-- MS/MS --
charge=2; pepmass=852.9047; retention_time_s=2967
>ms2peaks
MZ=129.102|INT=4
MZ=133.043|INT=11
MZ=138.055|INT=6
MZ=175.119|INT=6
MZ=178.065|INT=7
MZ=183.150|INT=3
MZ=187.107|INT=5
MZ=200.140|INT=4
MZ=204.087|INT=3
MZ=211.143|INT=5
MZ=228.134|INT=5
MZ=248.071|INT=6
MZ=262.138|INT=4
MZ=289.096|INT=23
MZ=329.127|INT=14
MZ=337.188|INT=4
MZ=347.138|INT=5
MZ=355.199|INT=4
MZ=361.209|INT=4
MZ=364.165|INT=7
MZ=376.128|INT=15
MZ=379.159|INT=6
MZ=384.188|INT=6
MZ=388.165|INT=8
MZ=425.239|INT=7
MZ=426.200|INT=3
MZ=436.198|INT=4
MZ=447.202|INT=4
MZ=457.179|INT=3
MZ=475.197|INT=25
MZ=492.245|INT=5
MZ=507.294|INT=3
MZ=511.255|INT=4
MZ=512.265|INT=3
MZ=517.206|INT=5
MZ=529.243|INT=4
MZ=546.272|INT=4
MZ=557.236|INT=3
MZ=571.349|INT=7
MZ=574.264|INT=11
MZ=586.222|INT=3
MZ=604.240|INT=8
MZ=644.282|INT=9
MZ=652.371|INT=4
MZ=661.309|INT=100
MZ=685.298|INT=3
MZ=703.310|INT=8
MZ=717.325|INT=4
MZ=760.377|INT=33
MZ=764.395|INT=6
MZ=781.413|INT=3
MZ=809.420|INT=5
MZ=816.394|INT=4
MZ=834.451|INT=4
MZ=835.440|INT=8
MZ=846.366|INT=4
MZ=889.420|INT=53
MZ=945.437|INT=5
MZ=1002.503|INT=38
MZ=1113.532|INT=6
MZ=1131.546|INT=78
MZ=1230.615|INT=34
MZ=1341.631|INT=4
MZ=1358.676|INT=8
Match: VSC[Carbamidomethyl]QVEIEVPQTC[Carbamidomethyl]R
Certainty: 0.99
Next best: -
Modified residues: carbamidomethylation on C3 and carbamidomethylation on C13
Chemical formula: C69H117N21O25S2
Theoretical neutral mass: 1703.7971 Da
Explained intensity: 77%
Bonds covered: 10 of 13
Species: Dicentrarchus labrax
Observed mass: 1703.795 Da
Residues the ladder does not order: V1-S2, P10-Q11, T12-C13
Marked peaks:
- 175.119: y1
- 436.198: y3
- 661.309: y5
- 760.377: y6
- 889.420: y7
- 1002.503: y8
- 1131.546: y9
- 1230.615: y10
- 1358.676: y11
- 187.107: b2
- 347.138: b3
- 475.197: b4
- 574.264: b5
- 703.310: b6
- 816.394: b7
- 945.437: b8
- 644.282: y5-NH3
- 1113.532: y9-H2O
- 329.127: b3-H2O
- 557.236: b5-NH3
- 685.298: b6-H2O
- 447.202: a4
- 546.272: a5
- 200.140: QV-CO internal
- 228.134: QV internal
- 248.071: SC[Carbamidomethyl] internal
- 289.096: C[Carbamidomethyl]Q internal
- 376.128: SC[Carbamidomethyl]Q internal
- 388.165: C[Carbamidomethyl]QV internal
- 517.206: C[Carbamidomethyl]QVE internal
- 133.043: C(cam) immonium

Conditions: The biological material was derived from Dicentrarchus labrax. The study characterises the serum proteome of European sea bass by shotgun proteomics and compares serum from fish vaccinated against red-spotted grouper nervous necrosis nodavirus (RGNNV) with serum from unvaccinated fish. Conditions of this sample: material: blood serum. Proteolysis was carried out with trypsin. Recorded on Orbitrap Exploris 480.